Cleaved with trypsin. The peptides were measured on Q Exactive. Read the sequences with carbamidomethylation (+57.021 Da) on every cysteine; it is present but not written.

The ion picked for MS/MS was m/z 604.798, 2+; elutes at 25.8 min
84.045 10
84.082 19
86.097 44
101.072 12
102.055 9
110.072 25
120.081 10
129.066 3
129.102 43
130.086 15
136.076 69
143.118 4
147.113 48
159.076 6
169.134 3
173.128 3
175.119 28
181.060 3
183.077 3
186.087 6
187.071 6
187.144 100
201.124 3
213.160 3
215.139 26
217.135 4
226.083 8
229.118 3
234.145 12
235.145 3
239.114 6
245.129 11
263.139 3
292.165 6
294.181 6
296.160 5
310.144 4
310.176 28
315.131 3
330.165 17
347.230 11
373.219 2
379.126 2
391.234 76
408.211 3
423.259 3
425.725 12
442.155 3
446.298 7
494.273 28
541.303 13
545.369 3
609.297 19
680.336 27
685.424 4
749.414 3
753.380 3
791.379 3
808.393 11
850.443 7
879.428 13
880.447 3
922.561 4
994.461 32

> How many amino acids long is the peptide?
Residue count: 11.

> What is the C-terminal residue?
Arginine (R).

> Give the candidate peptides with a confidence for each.
TLDAQADGYVR (confidence 0.99)

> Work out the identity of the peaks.
  187.144 a(2)
  136.076 imm Y
  86.097 imm L/I
  994.461 y(9)
  494.273 y(4)
  175.119 y(1)
  680.336 y(6)
  215.139 b(2)
  609.297 y(5)
  330.165 b(3)
  879.428 y(8)
  101.072 imm Q
  808.393 y(7)
  84.045 imm Q-NH3
  187.071 internal DA
  159.076 internal DA-CO
  201.124 internal LD-CO
  315.131 internal DAQ
  229.118 internal LD
  235.145 internal YV-CO
  263.139 internal YV

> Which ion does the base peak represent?
Peak at m/z 187.144, assigned a(2): the first 2 residues (TL), charge 1+, minus CO.

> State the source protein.
Polyketide synthase type I (MXAN_4301, Q1D4E7), residues 252 to 262.